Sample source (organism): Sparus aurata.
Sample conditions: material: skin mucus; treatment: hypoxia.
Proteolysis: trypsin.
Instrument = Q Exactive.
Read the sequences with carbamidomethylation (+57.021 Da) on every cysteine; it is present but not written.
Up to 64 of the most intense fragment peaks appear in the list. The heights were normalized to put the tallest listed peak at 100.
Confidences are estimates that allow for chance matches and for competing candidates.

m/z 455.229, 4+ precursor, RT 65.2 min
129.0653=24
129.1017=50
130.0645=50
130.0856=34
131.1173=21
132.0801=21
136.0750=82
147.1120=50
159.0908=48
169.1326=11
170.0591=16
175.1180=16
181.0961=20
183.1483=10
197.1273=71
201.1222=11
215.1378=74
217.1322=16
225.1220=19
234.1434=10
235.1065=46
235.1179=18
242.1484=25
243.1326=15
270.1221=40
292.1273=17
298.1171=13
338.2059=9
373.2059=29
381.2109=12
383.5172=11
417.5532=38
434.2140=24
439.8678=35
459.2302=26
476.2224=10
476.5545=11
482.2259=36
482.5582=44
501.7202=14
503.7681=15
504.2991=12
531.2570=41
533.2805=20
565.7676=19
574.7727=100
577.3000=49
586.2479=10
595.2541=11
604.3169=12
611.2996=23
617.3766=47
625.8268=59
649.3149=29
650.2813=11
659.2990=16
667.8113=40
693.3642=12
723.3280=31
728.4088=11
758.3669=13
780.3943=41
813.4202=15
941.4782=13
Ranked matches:
1. EIIQWSGSHSNRFEK (confidence 0.99)
Chemical formula: C80H120N24O25
Monoisotopic mass: 1816.8856 Da
Bonds covered: 8 of 14
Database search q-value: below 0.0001
Protein match: Gelsolin (GSN, A0A671U3D8)
Measured neutral mass: 1816.887 Da
Peaks accounted for:
mz,ion
129.1017,y1-H2O
130.0856,y1-NH3
147.1120,y1
159.0908,immonium W
215.1378,a2
225.1220,b2-H2O
243.1326,b2
338.2059,b3-H2O
383.5172,y10³⁺
459.2302,y7²⁺
531.2570,y9²⁺
565.7676,y10-H2O²⁺
574.7727,y10²⁺
659.2990,y11-NH3²⁺
667.8113,y11²⁺
693.3642,y5
723.3280,y12-NH3²⁺
780.3943,y6